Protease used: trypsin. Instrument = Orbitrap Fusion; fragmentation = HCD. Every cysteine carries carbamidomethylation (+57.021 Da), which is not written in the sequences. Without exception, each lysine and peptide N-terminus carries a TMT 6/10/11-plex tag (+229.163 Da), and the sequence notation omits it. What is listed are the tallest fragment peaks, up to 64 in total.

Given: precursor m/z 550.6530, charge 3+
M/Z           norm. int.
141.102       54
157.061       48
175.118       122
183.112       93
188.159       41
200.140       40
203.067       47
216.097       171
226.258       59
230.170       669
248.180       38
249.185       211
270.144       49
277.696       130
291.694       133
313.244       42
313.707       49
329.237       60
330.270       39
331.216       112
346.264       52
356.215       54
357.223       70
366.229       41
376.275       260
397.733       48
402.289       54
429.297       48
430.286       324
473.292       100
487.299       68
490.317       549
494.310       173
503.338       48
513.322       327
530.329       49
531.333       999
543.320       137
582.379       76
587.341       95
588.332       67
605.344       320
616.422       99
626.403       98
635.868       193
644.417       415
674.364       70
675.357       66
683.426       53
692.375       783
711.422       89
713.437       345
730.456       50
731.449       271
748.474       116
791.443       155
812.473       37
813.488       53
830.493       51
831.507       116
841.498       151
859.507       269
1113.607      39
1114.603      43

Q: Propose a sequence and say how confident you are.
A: TVTISQVSDNK
Est. probability: 0.99
Alternatives: none in contention

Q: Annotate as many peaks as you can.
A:
  203.067 SD internal
  216.097 SQ internal
  230.170 cleaved tag
  331.216 b1
  376.275 y1
  402.289 a2
  430.286 b2
  473.292 y2-NH3
  490.317 y2
  503.338 a3
  513.322 b3-H2O
  531.333 b3
  605.344 y3
  616.422 a4
  626.403 b4-H2O
  644.417 b4
  674.364 y4-H2O
  692.375 y4
  713.437 b5-H2O
  731.449 b5
  791.443 y5
  831.507 a6
  841.498 b6-H2O
  859.507 b6

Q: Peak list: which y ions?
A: y1, y2, y3, y4 and y5.